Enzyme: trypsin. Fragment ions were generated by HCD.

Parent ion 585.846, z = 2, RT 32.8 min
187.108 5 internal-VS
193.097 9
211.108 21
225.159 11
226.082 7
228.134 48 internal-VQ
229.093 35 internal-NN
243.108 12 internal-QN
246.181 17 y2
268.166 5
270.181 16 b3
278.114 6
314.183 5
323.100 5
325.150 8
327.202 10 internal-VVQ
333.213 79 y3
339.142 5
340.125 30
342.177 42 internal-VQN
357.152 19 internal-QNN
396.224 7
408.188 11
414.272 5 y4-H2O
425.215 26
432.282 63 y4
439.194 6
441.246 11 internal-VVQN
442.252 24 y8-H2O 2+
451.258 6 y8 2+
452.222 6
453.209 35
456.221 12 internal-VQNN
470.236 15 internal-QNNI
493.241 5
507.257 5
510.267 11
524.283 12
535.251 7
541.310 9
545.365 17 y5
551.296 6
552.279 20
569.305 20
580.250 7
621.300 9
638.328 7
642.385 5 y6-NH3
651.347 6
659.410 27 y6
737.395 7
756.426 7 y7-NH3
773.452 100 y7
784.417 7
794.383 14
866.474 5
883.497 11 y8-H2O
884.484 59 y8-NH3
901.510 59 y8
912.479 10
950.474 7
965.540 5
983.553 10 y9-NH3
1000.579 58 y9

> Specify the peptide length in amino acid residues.
It contains 11 residues.

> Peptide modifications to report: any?
No, nothing to report.

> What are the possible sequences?
AVVQNNIVSVK
Confidence: confident, 99%
Other candidates: nothing close

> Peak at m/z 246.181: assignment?
The peak at m/z 246.181 belongs to y2, i.e. the last 2 residues (VK), charge 1+.

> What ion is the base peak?
mz=773.452; ion=y7; description=the last 7 residues (NNIVSVK), charge 1+

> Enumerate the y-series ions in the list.
y2, y3, y4, y5, y6, y7, y8 and y9.

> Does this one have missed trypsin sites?
Zero missed sites.